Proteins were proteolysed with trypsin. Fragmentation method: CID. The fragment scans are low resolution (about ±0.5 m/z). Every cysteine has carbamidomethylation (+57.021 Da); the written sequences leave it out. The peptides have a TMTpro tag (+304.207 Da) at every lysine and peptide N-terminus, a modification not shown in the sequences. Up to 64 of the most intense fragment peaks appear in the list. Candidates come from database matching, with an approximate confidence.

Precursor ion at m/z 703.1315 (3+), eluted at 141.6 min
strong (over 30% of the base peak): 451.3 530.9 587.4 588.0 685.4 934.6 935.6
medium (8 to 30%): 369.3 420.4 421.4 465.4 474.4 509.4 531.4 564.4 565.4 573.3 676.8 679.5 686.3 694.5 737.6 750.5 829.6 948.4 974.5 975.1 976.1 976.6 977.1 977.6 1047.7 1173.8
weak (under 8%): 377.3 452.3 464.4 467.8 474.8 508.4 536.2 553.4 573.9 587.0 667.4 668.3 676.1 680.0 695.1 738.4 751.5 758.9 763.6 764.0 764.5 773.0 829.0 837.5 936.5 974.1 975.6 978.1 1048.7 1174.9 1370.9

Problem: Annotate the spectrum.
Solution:
587.4 b_5^2
934.6 y_5
935.6 y_5 isotope
530.9 b_4^2
451.3 y_1
564.4 y_2
369.3 b_1^2
474.4 b_3^2
737.6 b_1
750.5 y_3
679.5 b_7^2
1173.8 b_5
1047.7 y_6
452.3 y_1 isotope
467.8 y_5^2
829.0 b_9^2
1174.9 b_5 isotope
763.6 b_8-18^2
751.5 y_3 isotope
1048.7 y_6 isotope
837.5 y_4
1370.9 y_9
738.4 b_1 isotope

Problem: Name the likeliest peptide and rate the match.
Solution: KPILLPSWIK [99%]